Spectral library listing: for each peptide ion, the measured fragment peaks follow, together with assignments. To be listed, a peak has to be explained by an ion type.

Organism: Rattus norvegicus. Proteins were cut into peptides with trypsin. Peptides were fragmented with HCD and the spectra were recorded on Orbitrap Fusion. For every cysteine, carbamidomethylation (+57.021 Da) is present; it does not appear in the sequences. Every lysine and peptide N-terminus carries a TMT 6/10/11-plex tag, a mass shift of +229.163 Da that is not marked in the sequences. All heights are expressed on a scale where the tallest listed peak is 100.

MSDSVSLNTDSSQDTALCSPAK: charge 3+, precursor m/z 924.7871
187.108	5	int SV
216.098	12	int NT
217.082	6	int TD
230.170	100	tag ion
244.093	8	int QD
331.125	8	int NTD
361.211	6	b1
376.277	67	y1
447.314	12	y2
544.367	42	y3
563.271	33	b3
631.399	28	y4
650.303	26	b4
721.375	13	a5
749.372	25	b5
774.409	5	y5-NH3
791.429	19	y5
818.393	23	b6-H2O
836.404	41	b6
904.512	13	y6
931.478	8	b7-H2O
949.489	11	b7
1063.527	10	b8
1279.609	9	b10
Estimated confidence: high, 99%

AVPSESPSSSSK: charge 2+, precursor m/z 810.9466
157.097	5	int PS-CO
167.081	3	int PS-H2O
185.092	6	int PS
230.170	81	tag ion
273.212	34	a1
296.124	5	int PSE-H2O
301.207	100	b1
304.114	2	int SES
314.135	4	int PSE
372.281	27	a2
376.277	11	y1
400.276	42	b2
401.167	7	int PSES
463.308	11	y2
550.340	8	y3
584.362	3	b4
637.372	9	y4
685.408	4	a5
713.404	7	b5
724.406	5	y5
800.440	2	b6
803.448	2	y6-H2O
821.457	24	y6
908.489	11	y7
1037.537	4	y8
1106.555	3	y9-H2O
1124.565	6	y9
1203.613	3	y10-H2O
1221.617	22	y10
Estimated confidence: high, 99%

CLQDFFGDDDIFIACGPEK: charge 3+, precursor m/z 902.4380
120.081	70	imm(F)
199.108	6	int PE-CO
227.103	6	int PE
230.170	96	tag ion
288.083	11	int GDD
301.689	14	y3 2+
320.124	7	int FGD
376.276	88	y1
390.201	20	b1
403.109	18	int GDDD
503.286	21	b2
505.319	16	y2
602.372	45	y3
631.344	22	b3
659.393	54	y4
746.371	100	b4
819.424	36	y5
865.443	9	a5
890.461	37	y6
893.439	69	b5
1003.544	10	y7
1012.511	11	a6
1040.508	30	b6
1097.526	6	b7
1212.557	9	b8
1327.579	6	b9
1442.609	42	b10
Estimated confidence: high, 99%

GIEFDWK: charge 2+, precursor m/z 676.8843
120.081	17	imm(F)
159.092	5	imm(W)
230.170	98	tag ion
259.197	7	a1
287.192	39	b1
372.281	28	a2
376.276	39	y1
400.276	20	b2
501.324	13	a3
529.319	44	b3
562.355	88	y2
791.414	100	b5
824.451	16	y4
949.496	8	a6
953.493	14	y5
977.492	8	b6
1066.577	4	y6
Estimated confidence: fairly high, 90%

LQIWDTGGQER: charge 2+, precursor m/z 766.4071
158.092	5	y1-NH3
159.091	5	imm(W)
175.119	21	y1
214.155	4	int QI-CO
230.170	100	tag ion
242.150	5	int QI
287.135	3	y2-NH3
302.114	3	int WD
315.259	25	a1
343.254	40	b1
344.157	3	int TGGQ
443.318	6	a2
471.313	35	b2
546.262	5	y5
556.403	11	a3
584.397	15	b3
630.285	5	y6-NH3
647.311	43	y6
762.338	3	y7
770.477	4	b4
885.503	15	b5
948.418	9	y8
986.548	3	b6
1043.573	3	b7
1061.499	6	y9
1100.594	5	b8
1172.530	3	y10-NH3
1189.558	5	y10
Estimated confidence: high, 99%